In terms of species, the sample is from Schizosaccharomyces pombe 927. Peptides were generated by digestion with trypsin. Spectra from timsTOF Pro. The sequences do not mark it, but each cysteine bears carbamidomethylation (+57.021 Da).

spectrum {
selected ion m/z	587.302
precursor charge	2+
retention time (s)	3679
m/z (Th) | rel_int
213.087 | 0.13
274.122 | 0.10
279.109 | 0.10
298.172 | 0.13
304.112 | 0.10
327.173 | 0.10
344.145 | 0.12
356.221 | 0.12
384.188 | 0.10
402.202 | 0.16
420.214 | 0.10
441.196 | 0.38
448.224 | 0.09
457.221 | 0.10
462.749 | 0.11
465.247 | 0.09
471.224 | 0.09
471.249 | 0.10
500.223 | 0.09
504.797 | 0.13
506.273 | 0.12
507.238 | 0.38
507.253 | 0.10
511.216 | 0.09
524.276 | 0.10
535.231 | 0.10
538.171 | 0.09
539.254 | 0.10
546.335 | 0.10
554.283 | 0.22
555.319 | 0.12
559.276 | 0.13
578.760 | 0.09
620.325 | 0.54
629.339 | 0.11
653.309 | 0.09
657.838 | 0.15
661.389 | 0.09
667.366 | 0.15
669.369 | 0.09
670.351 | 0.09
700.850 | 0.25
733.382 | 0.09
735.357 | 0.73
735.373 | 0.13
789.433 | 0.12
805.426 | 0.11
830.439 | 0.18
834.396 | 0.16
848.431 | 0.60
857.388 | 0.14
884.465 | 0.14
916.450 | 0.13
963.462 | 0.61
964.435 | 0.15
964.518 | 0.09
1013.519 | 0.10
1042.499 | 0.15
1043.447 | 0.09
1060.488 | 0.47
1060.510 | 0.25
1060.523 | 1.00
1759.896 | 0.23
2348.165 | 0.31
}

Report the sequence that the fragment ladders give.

The 2+ precursor at m/z 587.302 corresponds to a neutral mass of 1172.589 Da.

y fragments, read from the C-terminus, starting with one water and one proton (19.018):
y(n) 420.214: +401.196 = unidentified residues
y(n) 507.238: +87.024 = S
y(n) 620.325: +113.087 = L/I
y(n) 735.357: +115.032 = D
y(n) 848.431: +113.074 = L/I
y(n) 963.462: +115.031 = D
y(n) 1060.510: +97.048 = P
From the final y ion to the full peptide (MH+): 113.09 = L/I

Reading the b ions from the N-terminus, with a proton (1.007) as the start:
b(n) 554.283: +553.276 = unidentified residues
b(n) 667.366: +113.083 = L/I

From these steps alone: LPDLDLS[gap 401.196]. Leu and Ile weigh the same, so both are written L.

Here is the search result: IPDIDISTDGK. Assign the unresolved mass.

The gap of 401.196 is TDGK, calculated 401.191.
Total: 1172.592 Da calculated, 1172.589 Da from the precursor.

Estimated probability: 0.99
Fragment ions: 298.172 = a3; 304.112 = STD internal; 344.145 = DID internal; 402.202 = y4-H2O; 420.214 = y4; 441.196 = PDID internal; 507.238 = y5; 554.283 = b5; 620.325 = y6; 667.366 = b6; 735.357 = y7; 830.439 = y8-H2O; 848.431 = y8; 963.462 = y9; 1042.499 = y10-H2O; 1060.510 = y10